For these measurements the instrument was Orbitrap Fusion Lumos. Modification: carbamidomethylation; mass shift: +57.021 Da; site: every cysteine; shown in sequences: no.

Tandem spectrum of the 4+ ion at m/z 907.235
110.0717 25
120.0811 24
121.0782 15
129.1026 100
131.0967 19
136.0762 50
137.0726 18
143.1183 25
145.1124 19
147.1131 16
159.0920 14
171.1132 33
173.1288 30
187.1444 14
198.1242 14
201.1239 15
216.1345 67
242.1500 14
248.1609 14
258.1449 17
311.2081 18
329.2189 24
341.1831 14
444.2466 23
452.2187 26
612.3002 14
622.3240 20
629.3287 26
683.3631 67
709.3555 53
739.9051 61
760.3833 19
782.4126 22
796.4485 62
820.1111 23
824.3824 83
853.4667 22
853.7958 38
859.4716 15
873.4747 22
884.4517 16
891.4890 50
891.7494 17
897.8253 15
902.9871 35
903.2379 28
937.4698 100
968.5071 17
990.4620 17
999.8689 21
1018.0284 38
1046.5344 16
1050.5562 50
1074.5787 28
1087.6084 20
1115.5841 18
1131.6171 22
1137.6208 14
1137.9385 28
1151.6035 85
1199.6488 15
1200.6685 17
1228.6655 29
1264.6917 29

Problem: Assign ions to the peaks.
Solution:
mz,ion
147.1131,y1 +K
248.1609,y2 +T
452.2187,y4 +GM[Oxidation]
622.3240,y6 +GI
709.3555,y7 +S
824.3824,y8 +D
937.4698,y9 +I
1050.5562,y10 +I
1151.6035,y11 +T
1264.6917,y12 +L
1018.0284,y19^2
1074.5787,y20^2 +I
1199.6488,y22^2 +HI
999.8689,y27^3
853.4667,y31^4
216.1345,b2 +SK
329.2189,b3 +L
444.2466,b4 +D
629.3287,b6 +GQ
968.5071,b9 +PEL
1115.5841,b10 +F
1228.6655,b11 +I
683.3631,b12^2 +H
739.9051,b13^2 +I
796.4485,b14^2 +I
859.4716,b23^3
129.1026,y1-18
760.3833,y8-64
873.4747,y9-64
1087.6084,y11-64
198.1242,b2-18
311.2081,b3-18
612.3002,b6-17
1200.6685,a11
902.9871,p-17^4
143.1183,internal GI-28
171.1132,internal GI
258.1449,internal SGI
341.1831,internal PDK
110.0717,imm(H)
120.0811,imm(F)
903.2379,p-17^4 iso1

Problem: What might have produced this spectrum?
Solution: SKLDGQPELFIHIIPDKTNNTLTIIDSGIGM[Oxidation]TK
Estimated confidence: secure